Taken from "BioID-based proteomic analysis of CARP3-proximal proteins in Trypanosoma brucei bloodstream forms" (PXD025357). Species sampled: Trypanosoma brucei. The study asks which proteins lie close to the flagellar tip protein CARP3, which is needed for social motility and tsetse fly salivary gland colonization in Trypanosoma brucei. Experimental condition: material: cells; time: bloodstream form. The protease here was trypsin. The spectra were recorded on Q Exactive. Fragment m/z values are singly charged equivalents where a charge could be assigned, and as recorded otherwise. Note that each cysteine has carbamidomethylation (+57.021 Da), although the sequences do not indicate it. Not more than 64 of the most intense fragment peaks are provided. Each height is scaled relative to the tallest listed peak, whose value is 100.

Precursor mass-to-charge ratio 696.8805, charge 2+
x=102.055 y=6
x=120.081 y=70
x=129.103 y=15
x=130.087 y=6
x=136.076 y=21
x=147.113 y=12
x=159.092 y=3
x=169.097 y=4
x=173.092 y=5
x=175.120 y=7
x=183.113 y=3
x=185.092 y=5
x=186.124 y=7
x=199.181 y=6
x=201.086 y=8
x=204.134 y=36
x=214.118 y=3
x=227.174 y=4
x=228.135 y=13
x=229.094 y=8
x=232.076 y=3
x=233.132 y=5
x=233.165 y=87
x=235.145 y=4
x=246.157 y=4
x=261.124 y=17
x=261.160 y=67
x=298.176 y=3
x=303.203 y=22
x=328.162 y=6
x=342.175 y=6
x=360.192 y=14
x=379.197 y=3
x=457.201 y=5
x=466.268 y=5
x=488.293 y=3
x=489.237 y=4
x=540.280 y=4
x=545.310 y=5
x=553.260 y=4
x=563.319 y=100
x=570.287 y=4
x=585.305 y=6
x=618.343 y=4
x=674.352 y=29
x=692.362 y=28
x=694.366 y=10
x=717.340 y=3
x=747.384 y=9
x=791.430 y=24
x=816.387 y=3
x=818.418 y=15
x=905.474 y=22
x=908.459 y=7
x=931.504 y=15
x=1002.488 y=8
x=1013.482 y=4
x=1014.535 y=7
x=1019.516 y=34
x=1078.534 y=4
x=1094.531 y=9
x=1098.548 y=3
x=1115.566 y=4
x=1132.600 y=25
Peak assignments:
* 147.113 = y1
* 204.134 = y2
* 303.203 = y3
* 466.268 = y4
* 563.319 = y5
* 692.362 = y6
* 791.430 = y7
* 905.474 = y8
* 1019.516 = y9
* 1132.600 = y10
* 261.160 = b2
* 129.103 = y1-H2O
* 130.087 = y1-NH3
* 186.124 = y2-H2O
* 674.352 = y6-H2O
* 1002.488 = y9-NH3
* 1115.566 = y10-NH3
* 585.305 = b5-NH3
* 233.165 = a2
* 199.181 = int. LL-CO
* 214.118 = int. NV
* 227.174 = int. LL
* 228.135 = int. LN
* 229.094 = int. NN
* 261.124 = int. PY
* 328.162 = int. NNV
* 342.175 = int. LNN
* 360.192 = int. PYV
* 489.237 = int. VEPY
* 102.055 = immonium E
* 120.081 = immonium F
* 136.076 = immonium Y
Rank 1: FLLNNVEPYVGK
Certainty: 99%
PTMs: none
Intensity explained: 80%
Bonds covered: 10 of 11
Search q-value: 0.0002
Protein: Glycerol-3-phosphate dehydrogenase (Tb11.02.5280, Q384S7)
Position in protein: 375-386
Residues whose order the peaks leave open: F1-L2